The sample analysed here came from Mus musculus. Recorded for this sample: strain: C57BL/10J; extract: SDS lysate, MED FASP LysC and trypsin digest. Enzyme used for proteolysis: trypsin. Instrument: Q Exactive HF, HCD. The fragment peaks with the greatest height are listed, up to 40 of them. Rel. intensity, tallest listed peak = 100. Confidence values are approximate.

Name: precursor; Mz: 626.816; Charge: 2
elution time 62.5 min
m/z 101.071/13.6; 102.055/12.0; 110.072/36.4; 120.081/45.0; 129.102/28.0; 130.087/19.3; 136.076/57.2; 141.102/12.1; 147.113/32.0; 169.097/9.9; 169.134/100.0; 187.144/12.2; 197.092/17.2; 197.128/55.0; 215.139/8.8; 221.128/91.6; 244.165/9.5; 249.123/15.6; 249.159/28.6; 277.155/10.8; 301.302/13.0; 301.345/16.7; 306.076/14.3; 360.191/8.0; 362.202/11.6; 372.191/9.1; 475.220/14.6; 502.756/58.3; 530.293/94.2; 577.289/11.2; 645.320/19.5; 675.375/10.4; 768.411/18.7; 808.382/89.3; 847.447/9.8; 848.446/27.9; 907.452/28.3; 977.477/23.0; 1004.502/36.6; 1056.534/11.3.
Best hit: TFPVYDPASGAK
Reliability: 99%
Runners-up: none found
PTMs: none
Theoretical neutral mass: 1251.6136 Da
Intensity explained: 72%
Bond coverage: 7 of 11
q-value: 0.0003
Source protein: Succinate-semialdehyde dehydrogenase, mitochondrial (Aldh5a1, Q8BWF0)
Protein positions: 63-74
Measured neutral mass: 1251.617 Da
Peptide ends: one end was not made by the enzyme
Assigned peaks: 147.113 -> y1, 362.202 -> y4, 530.293 -> y6, 645.320 -> y7, 808.382 -> y8, 907.452 -> y9, 1004.502 -> y10, 502.756 -> y10 2+, 249.123 -> b2, 129.102 -> y1-H2O, 130.087 -> y1-NH3, 221.128 -> a2, 141.102 -> PA-CO internal, 169.097 -> PA internal, 169.134 -> PV-CO internal, 197.128 -> PV internal, 360.191 -> PVY internal, 475.220 -> PVYD internal, 120.081 -> F immonium, 136.076 -> Y immonium